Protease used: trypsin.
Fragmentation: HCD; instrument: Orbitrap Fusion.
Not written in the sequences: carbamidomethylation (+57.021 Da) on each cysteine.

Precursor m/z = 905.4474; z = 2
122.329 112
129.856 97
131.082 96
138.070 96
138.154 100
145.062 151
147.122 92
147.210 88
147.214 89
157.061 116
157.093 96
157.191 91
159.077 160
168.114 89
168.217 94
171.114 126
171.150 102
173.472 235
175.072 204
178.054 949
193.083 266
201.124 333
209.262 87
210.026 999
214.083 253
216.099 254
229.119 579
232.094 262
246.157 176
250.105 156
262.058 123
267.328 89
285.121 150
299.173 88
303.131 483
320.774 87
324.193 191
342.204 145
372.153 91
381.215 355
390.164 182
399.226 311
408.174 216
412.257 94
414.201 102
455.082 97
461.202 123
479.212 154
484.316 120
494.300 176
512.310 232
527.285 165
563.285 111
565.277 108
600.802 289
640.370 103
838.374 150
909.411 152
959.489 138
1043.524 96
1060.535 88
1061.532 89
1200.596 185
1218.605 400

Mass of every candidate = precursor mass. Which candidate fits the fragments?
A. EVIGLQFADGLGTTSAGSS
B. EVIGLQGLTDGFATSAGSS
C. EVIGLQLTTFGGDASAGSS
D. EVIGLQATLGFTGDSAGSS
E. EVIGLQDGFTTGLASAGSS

Choice E, EVIGLQDGFTTGLASAGSS.

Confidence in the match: 0.99
Peak labels: int(TG-CO) 131.082, int(GS) 145.062, int(TG) 159.077, int(IG) 171.114, y2-H2O 175.072, y2 193.083, a2 201.124, int(SAG) 216.099, b2 229.119, y3-H2O 232.094, y3 250.105, int(GLQ) 299.173, y4-H2O 303.131, b3-H2O 324.193, b3 342.204, b4-H2O 381.215, y5-H2O 390.164, b4 399.226, y5 408.174, int(IGLQ) 412.257, int(GLQD) 414.201, y6-H2O 461.202, y6 479.212, a5 484.316, b5-H2O 494.300, b5 512.310, b6 640.370, b9 959.489, b10 1060.535, b10 M+1 1061.532, b12-H2O 1200.596, b12 1218.605